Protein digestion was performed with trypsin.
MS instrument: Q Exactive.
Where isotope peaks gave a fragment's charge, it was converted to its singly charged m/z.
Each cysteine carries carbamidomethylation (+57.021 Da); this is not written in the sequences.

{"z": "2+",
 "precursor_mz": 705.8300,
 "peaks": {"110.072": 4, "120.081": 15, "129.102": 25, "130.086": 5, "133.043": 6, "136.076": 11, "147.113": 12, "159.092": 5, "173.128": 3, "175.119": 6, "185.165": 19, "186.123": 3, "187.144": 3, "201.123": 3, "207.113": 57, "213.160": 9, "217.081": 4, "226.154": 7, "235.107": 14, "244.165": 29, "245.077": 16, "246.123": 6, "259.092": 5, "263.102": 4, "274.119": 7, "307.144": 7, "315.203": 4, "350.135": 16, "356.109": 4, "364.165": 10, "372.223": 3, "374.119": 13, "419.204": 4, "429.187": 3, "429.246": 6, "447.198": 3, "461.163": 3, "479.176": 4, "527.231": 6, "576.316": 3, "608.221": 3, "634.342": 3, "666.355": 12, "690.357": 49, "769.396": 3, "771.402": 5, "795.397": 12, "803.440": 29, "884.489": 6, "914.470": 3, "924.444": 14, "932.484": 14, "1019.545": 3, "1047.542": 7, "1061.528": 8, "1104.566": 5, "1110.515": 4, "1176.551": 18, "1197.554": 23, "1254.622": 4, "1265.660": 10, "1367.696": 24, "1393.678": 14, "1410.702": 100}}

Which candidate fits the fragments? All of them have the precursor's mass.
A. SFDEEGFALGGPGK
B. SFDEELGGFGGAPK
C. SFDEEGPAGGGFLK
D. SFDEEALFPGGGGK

Selected: B, SFDEELGGFGGAPK.

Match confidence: firm, 99%
Assignments:
120.081,immonium F
129.102,y1-H2O
130.086,y1-NH3
147.113,y1
207.113,a2
226.154,y2-H2O
235.107,b2
244.165,y2
315.203,y3
350.135,b3
356.109,internal-DEE-H2O
372.223,y4
374.119,internal-DEE
429.246,y5
461.163,b4-H2O
479.176,b4
576.316,y6
608.221,b5
690.357,y8
803.440,y9
914.470,y10-H2O
932.484,y10
1061.528,y11
1176.551,y12